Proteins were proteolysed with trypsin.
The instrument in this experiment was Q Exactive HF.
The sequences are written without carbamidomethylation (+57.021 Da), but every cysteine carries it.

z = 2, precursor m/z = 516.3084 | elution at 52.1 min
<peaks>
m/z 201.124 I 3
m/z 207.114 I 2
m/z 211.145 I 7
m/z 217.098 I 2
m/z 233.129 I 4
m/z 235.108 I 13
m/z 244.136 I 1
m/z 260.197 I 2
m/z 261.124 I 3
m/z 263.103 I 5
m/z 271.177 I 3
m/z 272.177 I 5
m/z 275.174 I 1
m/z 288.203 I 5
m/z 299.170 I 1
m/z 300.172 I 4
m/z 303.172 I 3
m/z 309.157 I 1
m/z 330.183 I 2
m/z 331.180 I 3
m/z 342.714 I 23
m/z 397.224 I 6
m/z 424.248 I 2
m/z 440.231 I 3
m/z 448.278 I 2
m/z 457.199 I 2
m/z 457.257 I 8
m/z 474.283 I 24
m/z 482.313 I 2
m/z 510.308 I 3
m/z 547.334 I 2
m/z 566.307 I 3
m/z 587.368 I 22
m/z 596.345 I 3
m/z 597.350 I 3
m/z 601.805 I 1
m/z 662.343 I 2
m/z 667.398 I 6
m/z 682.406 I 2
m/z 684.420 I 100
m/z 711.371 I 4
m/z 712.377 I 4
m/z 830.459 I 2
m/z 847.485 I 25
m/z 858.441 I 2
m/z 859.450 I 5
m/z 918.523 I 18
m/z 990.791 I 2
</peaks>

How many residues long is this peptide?
8 residues.

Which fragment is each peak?
288.203,y2
474.283,y3
587.368,y4
684.420,y5
342.714,y5(2+)
847.485,y6
424.248,y6(2+)
918.523,y7
271.177,y2-NH3
457.257,y3-NH3
667.398,y5-NH3
830.459,y6-NH3
330.183,b3-H2O
207.114,internal AY-CO
211.145,internal PI
233.129,internal YP-CO
235.108,internal AY
261.124,internal YP
272.177,internal IW-CO
300.172,internal IW
397.224,internal PIW
510.308,internal PIWL

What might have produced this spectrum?
LAYPIWLR (secure, 99%)

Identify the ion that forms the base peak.
The m/z 684.420 peak is y5, meaning the last 5 residues (PIWLR), charge 1+.

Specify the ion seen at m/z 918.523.
The signal at m/z 918.523 corresponds to y7, namely the last 7 residues (AYPIWLR), charge 1+.

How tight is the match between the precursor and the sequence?
Using the theoretical m/z of 516.3055, one obtains an error of +5.7 ppm.

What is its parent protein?
Acidic juvenile hormone-suppressible protein 1 (LOC113516266, A0ABM3N002), residues 240 to 247 (shared; other genes: 1).